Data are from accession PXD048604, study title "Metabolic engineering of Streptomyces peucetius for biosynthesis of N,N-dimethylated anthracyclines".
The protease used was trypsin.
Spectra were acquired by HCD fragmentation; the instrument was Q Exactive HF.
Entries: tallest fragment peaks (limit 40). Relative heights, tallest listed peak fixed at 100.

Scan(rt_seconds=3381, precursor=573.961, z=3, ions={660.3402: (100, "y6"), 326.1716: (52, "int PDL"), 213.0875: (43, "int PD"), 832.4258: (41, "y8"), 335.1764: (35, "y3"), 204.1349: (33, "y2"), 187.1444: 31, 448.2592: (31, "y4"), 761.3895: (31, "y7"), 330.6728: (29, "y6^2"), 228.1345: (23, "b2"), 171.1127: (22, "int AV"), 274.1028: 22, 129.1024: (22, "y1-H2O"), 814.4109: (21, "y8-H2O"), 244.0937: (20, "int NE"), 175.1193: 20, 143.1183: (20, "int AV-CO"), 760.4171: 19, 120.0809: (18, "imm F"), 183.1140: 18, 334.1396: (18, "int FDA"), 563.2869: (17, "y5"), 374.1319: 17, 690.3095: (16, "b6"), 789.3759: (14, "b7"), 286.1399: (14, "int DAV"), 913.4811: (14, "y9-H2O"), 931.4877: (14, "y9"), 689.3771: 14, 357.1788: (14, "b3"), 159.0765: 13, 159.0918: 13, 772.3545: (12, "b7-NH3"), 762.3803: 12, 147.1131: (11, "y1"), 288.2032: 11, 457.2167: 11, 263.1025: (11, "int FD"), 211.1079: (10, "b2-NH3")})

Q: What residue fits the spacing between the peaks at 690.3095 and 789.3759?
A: Measured gap 99.0664 versus residue mass 99.0684: a match to valine (V).

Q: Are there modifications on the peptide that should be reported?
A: Negative.

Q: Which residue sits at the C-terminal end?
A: K, lysine.

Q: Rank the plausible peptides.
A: LNEFDAVVATPDLMGK - 99%

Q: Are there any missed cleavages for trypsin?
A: No missed sites.

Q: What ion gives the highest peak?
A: Ion y6 is the peak at m/z 660.3402: the last 6 residues (PDLMGK), charge 1+.

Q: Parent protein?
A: Large ribosomal subunit protein uL1 (rplA, A0ABY6I9X2), residues 109 to 124.

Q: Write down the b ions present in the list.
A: b2, b3, b6 and b7.